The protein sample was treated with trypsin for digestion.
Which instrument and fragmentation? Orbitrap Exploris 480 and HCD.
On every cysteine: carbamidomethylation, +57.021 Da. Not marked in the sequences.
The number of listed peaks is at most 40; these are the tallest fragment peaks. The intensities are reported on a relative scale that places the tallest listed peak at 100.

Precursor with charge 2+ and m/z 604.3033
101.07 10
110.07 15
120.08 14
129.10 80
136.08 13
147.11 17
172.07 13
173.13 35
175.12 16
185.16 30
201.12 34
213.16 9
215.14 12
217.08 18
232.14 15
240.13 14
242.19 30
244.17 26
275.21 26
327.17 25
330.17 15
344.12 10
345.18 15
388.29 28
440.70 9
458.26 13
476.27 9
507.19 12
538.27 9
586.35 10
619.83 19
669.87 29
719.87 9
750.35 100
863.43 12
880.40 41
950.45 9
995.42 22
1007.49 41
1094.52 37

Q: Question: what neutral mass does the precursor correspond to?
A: That works out to 1206.592 Da: (m/z − 1.00728) × 2.

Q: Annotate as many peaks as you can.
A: 147.11 -> y1; 244.17 -> y2; 538.27 -> y4; 750.35 -> y6; 863.43 -> y7; 1007.49 -> y9; 1094.52 -> y10; 201.12 -> b2; 345.18 -> b4; 458.26 -> b5; 129.10 -> y1-H2O; 240.13 -> b3-H2O; 327.17 -> b4-H2O; 173.13 -> a2; 507.19 -> internal PDMY; 136.08 -> imm Y

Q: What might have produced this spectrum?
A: LSGSIPDMYPK
Probability: 0.99
Could also be: none in contention

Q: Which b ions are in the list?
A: b2, b4 and b5.